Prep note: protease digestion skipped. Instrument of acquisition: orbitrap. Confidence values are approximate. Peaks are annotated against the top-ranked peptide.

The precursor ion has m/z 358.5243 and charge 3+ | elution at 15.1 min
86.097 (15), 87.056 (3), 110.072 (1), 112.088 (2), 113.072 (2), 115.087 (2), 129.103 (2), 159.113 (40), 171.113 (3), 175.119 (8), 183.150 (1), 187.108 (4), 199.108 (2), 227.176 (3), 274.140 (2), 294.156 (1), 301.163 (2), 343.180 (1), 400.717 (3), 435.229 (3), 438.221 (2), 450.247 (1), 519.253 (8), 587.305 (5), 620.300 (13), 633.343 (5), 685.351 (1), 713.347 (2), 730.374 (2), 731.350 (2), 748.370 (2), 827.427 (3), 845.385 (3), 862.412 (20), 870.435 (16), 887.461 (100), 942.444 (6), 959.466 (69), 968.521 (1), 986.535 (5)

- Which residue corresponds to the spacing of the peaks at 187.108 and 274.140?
  Between the peaks lies a gap of 87.032, matching serine (S), for which the residue mass is 87.032.

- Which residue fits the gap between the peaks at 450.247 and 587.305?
  Delta = 137.058; match: histidine (H) (residue mass 137.059).

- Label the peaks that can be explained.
  110.072 is imm. H, 112.088 is imm. R-17, 159.113 is a2, 175.119 is y1, 187.108 is b2, 274.140 is b3, 294.156 is y4^2, 301.163 is internal SGR, 400.717 is y6^2, 435.229 is y7-18^2, 438.221 is internal SGRH, 450.247 is y3, 587.305 is y4, 870.435 is y7-17, 887.461 is y7, 968.521 is y8-18, 986.535 is y8

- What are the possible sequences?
  1. SVSGRHQFR	firm